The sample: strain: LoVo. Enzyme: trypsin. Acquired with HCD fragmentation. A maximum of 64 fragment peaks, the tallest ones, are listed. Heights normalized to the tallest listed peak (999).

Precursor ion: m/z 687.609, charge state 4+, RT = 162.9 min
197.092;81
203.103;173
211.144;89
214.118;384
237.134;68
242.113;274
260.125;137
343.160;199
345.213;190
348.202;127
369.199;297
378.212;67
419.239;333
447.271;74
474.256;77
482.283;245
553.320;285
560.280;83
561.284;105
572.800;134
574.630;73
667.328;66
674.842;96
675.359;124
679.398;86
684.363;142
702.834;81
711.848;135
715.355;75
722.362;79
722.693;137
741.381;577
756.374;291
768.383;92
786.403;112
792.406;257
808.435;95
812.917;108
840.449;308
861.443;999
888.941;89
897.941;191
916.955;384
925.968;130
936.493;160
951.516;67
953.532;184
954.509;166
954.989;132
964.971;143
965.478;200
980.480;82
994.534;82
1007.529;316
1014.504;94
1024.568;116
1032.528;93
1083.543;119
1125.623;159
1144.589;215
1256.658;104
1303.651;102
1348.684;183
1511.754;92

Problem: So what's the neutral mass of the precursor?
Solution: That works out to 2746.407 Da: (m/z − 1.00728) × 4.

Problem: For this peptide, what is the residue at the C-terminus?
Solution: It is arginine (R).

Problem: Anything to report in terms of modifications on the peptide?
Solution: No reportable modification.

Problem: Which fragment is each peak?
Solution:
y3	369.199
y4	482.283
y5	553.320
y6	684.363
y7	741.381
y8	840.449
y9	953.532
y10	1024.568
y11	1125.623
y12	1256.658
y18²⁺	964.971
y19²⁺	1014.504
y20³⁺	722.362
y22³⁺	792.406
b2	203.103
b3	260.125
b17²⁺	897.941
b20²⁺	1032.528
y6-NH3	667.328
b3-H2O	242.113
b17-H2O²⁺	888.941
int IP	211.144
int HV	237.134
int PIH	348.202
int PIHV	447.271
y20³⁺ iso1	722.693
y18²⁺ iso1	965.478

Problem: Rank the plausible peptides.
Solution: TTGIPIHVFGTETHMTAIVGMALGHR (secure, 99%)

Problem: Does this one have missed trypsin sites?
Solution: Count: 0.